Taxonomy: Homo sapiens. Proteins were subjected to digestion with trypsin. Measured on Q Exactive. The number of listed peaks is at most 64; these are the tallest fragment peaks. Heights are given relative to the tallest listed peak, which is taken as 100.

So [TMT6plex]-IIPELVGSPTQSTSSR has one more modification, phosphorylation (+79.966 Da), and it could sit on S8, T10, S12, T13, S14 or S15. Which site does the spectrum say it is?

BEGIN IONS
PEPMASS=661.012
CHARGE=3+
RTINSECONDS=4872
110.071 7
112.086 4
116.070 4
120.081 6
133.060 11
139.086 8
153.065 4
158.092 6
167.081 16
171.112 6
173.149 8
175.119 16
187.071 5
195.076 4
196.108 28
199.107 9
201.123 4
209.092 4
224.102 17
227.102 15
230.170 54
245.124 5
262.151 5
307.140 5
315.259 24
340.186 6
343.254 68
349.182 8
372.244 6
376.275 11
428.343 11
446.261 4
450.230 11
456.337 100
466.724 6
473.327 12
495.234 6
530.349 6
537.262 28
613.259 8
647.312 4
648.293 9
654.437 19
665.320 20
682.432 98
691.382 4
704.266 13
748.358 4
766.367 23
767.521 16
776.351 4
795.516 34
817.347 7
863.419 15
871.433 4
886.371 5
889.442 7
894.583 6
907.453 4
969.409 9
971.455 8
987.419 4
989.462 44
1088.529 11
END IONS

Modified at S8: [TMT6plex]-IIPELVGS[Phospho]PTQSTSSR. The assignment to S8 agrees with y7 at 766.367 and y8 at 863.419, while the assignment to T10 does not. Ion evidence (y5 at 537.262, y6 at 665.320 and y7 at 766.367) fits S8, not S12. What is seen for y5 at 537.262, y6 at 665.320 and y7 at 766.367 fits S8 and does not fit T13.

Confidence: secure
What each peak is: b2 456.337 | b4 682.432 | b1 343.254 | cleaved tag 230.170 | y10-H3PO4 989.462 | b5 795.516 | y5 537.262 | a1 315.259 | y7 766.367 | y6 665.320 | a4 654.437 | a5 767.521 | y1 175.119 | y8 863.419 | int PE 227.102 | y4 450.230 | y11-H3PO4 1088.529 | a2 428.343 | int PT 199.107 | y6-NH3 648.293 | y3 349.182 | int PT-CO 171.112 | b6 894.583 | y9-H3PO4 2+ 466.724 | y10-H3PO4 2+ 495.234 | y1-NH3 158.092 | int IPE 340.186 | y2-NH3 245.124 | y2 262.151 | int PE-H2O 209.092 | y7-H2O 748.358 | y6-H2O 647.312 | immonium R-NH3 112.086